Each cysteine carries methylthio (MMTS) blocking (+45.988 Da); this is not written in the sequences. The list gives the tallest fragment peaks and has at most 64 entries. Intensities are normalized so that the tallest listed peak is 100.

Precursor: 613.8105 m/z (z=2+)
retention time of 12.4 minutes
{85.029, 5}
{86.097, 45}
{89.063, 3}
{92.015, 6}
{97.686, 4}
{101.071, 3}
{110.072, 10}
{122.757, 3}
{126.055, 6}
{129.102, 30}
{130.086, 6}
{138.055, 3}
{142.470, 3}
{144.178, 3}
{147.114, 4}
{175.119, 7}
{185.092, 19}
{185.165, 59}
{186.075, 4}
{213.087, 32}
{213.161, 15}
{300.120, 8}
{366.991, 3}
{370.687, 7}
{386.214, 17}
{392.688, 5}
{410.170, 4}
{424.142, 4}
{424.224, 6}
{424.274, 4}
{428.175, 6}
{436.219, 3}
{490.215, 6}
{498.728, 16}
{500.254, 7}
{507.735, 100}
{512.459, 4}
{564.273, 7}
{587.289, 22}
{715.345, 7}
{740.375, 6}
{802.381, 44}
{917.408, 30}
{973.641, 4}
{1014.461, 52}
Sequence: VIPDSQSNPNR (almost certain)
PTMs: none | Calculated mass: 1225.6051 Da | Precursor error: +1.1 ppm | Bonds covered: 9 of 10 | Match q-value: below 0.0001 | Residues whose order the peaks leave open: P9-N10
Interpreted peaks: 507.74 y9^2, 185.17 a2, 1014.46 y9, 86.10 imm(L/I), 802.38 y7, 213.09 int(PD), 917.41 y8, 587.29 y5, 185.09 int(PD-CO), 386.21 y3, 498.73 y9-H2O^2, 213.16 b2, 300.12 int(PDS), 175.12 y1, 715.35 y6, 564.27 y10^2, 500.25 y4, 428.18 int(PDSQ), 392.69 y7-H2O^2, 101.07 imm(Q)

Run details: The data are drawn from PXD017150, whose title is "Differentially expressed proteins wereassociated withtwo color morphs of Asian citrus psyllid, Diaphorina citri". Species: Diaphorina citri. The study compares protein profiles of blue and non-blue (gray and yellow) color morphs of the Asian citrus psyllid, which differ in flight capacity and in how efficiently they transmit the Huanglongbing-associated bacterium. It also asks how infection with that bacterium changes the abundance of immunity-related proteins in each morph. Digestion protease: trypsin. Source instrument: Q Exactive.